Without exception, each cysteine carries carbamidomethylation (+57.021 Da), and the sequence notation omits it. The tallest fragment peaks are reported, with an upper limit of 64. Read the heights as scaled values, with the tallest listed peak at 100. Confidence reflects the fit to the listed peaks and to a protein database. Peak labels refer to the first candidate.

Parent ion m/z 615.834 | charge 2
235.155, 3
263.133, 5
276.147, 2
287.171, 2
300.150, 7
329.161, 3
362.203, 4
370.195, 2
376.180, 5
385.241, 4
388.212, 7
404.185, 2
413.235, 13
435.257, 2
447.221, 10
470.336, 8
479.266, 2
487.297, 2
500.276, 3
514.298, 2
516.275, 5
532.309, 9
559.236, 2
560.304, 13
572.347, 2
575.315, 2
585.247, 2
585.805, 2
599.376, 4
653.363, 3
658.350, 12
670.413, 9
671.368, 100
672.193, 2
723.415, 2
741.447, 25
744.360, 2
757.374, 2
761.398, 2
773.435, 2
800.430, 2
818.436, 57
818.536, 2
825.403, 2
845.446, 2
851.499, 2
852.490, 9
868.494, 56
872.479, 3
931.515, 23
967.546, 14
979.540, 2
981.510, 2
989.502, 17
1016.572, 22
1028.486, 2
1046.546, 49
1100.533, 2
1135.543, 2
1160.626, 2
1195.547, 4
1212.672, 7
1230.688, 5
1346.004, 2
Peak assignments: y4 (388.212); y7 (671.368); y8 (818.436); y9 (931.515); y10 (1046.546); b3 (300.150); b4 (413.235); b5 (560.304); y7-H2O (653.363); y8-H2O (800.430); b10-H2O (979.540); a4 (385.241); a5 (532.309)
Interpretation: ALDLFPSVGPSK, confident
Mods: none; Elemental formula: C57H91N13O17; Calculated mass: 1229.6656 Da; Intensity explained: 50%; Bond coverage: 5 of 11; Protein match: Acetyl-CoA carboxylase (PDIGIT_LOCUS14236, A0A9W4UQD9); Order taken from the database: A1-L2, P6-V8, G9-K12

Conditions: Biological source: Periconia digitata. Recorded for this sample: strain: Y3 (CNCM I-4278); material: mycelium. Peptides were generated by digestion with trypsin. Source instrument: timsTOF Pro.